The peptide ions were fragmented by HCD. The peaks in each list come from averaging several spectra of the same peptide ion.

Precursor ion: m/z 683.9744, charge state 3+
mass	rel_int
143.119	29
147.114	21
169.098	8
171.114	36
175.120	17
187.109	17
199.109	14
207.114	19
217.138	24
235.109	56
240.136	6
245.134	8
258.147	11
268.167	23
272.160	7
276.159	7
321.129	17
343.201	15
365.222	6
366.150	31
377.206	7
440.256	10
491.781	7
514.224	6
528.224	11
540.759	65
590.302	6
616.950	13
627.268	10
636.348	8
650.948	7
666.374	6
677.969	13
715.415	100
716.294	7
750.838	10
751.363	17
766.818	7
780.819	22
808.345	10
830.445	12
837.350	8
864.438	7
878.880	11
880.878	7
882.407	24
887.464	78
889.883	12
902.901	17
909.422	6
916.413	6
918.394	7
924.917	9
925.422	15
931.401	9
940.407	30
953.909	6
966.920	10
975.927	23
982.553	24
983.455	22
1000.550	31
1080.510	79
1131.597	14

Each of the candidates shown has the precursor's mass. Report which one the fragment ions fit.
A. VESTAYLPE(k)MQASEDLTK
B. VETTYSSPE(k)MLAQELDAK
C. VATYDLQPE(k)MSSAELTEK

Choose C, VATYDLQPE(k)MSSAELTEK. Matched b and y fragment ions: 2 for A, 3 for B and 11 for C.

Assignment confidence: secure
Identified fragments: 143.119 -> a(2); 147.114 -> y(1); 171.114 -> b(2); 258.147 -> y(2)-H2O; 272.160 -> b(3); 276.159 -> y(2); 377.206 -> y(3); 627.268 -> y(16)+++; 650.948 -> y(17)+++; 677.969 -> prec-H2O+++; 750.838 -> y(13)++; 808.345 -> y(14)++; 864.438 -> y(8); 880.878 -> y(15)-H2O++; 889.883 -> y(15)++; 931.401 -> y(16)-H2O++; 940.407 -> y(16)++; 966.920 -> y(17)-H2O++; 975.927 -> y(17)++